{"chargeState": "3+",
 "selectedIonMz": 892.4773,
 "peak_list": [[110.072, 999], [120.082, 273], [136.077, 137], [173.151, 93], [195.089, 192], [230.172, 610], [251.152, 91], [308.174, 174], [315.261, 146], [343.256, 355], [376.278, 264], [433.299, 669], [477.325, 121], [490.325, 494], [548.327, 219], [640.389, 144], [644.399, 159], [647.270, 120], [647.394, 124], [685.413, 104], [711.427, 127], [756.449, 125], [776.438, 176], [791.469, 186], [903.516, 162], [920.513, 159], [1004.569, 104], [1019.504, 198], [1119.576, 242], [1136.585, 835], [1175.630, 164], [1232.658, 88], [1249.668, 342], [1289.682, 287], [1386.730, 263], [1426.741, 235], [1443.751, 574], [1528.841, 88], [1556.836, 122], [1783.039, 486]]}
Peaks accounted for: 376.28 y(1) +K(tmt), 433.30 y(2) +G, 548.33 y(3) +D, 647.39 y(4) +V, 776.44 y(5) +E, 1119.58 y(8) +VED, 1232.66 y(9) +L, 1289.68 y(10) +G, 1426.74 y(11) +H, 343.26 b(1) +(tmt)-L, 490.33 b(2) +F, 644.40 b(4) +PG, 791.47 b(5) +F, 920.51 b(6) +E, 1136.59 b(8) +TD, 1249.67 b(9) +I, 1386.73 b(10) +H, 1443.75 b(11) +G, 1556.84 b(12) +L, 315.26 a(1), 1528.84 a(12), 195.09 int. HG, 251.15 int. IH, 308.17 int. IHG, 647.27 int. PGFETD, 110.07 Imm-H, 120.08 Imm-F, 230.17 tag ion
What it could be:
#1 (tmt)-LFPGFETDIHGLVEDEVDGK(tmt) 90%
Modified residues: a TMT 6/10/11-plex tag on the N-terminus and a TMT 6/10/11-plex tag on K20; Theoretical neutral mass: 2674.3896 Da; Mass error: +7.6 ppm; Intensity explained: 81%; Backbone bonds with an ion: 15 of 19; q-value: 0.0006; Observed mass: 2674.410 Da

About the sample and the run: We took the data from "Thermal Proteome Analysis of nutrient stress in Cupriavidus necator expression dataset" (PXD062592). Derived from Cupriavidus necator H16. Conditions of this sample: strain: H16; material: cells. For digestion, trypsin was used. For these measurements the instrument was Q Exactive. Multiply charged fragments may be listed at their singly charged m/z, since the data were charge-deconvoluted.